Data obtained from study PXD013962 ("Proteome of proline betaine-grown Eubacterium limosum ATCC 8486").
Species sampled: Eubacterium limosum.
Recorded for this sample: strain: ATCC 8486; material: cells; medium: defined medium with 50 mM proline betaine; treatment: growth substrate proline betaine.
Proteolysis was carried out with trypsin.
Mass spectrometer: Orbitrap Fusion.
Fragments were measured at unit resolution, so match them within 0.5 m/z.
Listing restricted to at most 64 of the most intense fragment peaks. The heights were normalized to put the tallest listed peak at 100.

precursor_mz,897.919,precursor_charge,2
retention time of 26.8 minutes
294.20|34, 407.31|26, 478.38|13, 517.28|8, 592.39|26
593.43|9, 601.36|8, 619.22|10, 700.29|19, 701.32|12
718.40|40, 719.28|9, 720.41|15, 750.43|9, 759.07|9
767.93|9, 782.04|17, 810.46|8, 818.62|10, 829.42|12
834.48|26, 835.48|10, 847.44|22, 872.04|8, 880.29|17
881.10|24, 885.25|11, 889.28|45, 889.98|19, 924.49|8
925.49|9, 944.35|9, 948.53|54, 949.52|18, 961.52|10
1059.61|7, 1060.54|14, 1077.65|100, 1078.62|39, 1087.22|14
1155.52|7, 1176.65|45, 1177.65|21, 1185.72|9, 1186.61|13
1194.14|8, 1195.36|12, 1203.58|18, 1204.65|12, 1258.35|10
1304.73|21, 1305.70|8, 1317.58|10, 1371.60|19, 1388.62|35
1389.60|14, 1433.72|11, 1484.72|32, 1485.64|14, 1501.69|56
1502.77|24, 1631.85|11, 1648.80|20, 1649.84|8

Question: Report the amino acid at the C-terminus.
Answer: It is lysine (K).

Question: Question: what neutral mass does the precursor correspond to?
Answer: The neutral mass is 1793.823 Da, from (m/z − 1.00728) × 2.

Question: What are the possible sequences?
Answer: TMEEQVENNQNAIFK (0.99)

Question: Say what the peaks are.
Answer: 294.20 y2, 407.31 y3, 478.38 y4, 592.39 y5, 593.43 y5 isotope, 601.36 b5-H2O, 619.22 b5, 700.29 b6-H2O, 718.40 b6, 719.28 b6 isotope, 720.41 y6, 782.04 y13^2+, 829.42 b7-H2O, 834.48 y7, 835.48 y7 isotope, 847.44 b7, 889.28 p-H2O^2+, 944.35 b8-NH3, 948.53 y8, 949.52 y8 isotope, 961.52 b8, 1059.61 y9-H2O, 1060.54 y9-NH3, 1077.65 y9, 1078.62 y9 isotope, 1176.65 y10, 1177.65 y10 isotope, 1186.61 b10-NH3, 1203.58 b10, 1204.65 b10 isotope, 1304.73 y11, 1305.70 y11 isotope, 1317.58 b11, 1371.60 b12-NH3, 1388.62 b12, 1389.60 b12 isotope, 1433.72 y12, 1484.72 b13-NH3, 1485.64 b13-NH3 isotope, 1501.69 b13, 1502.77 b13 isotope, 1648.80 b14, 1649.84 b14 isotope

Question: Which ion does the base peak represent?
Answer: At m/z 1077.65 the ion is y9, which denotes the last 9 residues (ENNQNAIFK), charge 1+.

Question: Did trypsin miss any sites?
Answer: Missed cleavages: none.

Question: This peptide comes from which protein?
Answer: Lipoprotein (B2M23_08570, A0AAC9W2D7), residues 38 to 52; number of other genes with the same peptide: 2.